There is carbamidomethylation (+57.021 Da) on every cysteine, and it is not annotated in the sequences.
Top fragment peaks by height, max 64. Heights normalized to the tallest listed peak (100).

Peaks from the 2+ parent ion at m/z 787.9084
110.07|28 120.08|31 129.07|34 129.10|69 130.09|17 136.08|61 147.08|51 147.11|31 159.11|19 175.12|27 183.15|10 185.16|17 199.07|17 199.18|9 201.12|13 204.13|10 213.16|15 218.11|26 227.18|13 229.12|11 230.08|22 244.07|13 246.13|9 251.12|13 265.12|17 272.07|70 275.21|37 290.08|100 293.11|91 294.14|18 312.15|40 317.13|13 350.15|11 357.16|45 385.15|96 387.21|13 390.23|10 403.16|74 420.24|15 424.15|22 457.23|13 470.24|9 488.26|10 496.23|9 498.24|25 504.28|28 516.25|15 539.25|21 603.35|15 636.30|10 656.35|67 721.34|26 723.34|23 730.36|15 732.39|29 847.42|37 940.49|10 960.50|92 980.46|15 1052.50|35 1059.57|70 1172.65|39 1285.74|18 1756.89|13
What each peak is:
ion	m/z
y1 +K	147.11
y2 +K	275.21
y3 +D	390.23
y4 +N	504.28
y5 +V	603.35
y6 +E	732.39
y7 +D	847.42
y8 +L	960.50
y9 +V	1059.57
y10 +L	1172.65
y11 +L	1285.74
b2 +EC	290.08
b3 +L	403.16
b4 +L	516.25
y1-H2O	129.10
y1-NH3	130.09
b2-H2O	272.07
b3-H2O	385.15
b4-H2O	498.24
a4	488.26
int(LV-CO)	185.16
int(LL-CO)	199.18
int(LD-CO)	201.12
int(LV)	213.16
int(LL)	227.18
int(LD)	229.12
int(ND)	230.08
int(CLL)	387.21
int(VLDE)	457.23
Candidate peptides:
  ECLLVLDEVNDKK | 99%
Modified residues: only the fixed ones; Formula: C67H115N17O24S; Share of listed intensity explained: 54%; Precursor neutral mass: 1573.802 Da

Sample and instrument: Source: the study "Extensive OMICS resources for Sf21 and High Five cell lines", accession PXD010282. Species listed for the study: Spodoptera frugiperda and Trichoplusia ni. Cleavage enzyme: trypsin. Processing: isotope clusters collapsed and converted to charge 1; other peaks left as measured.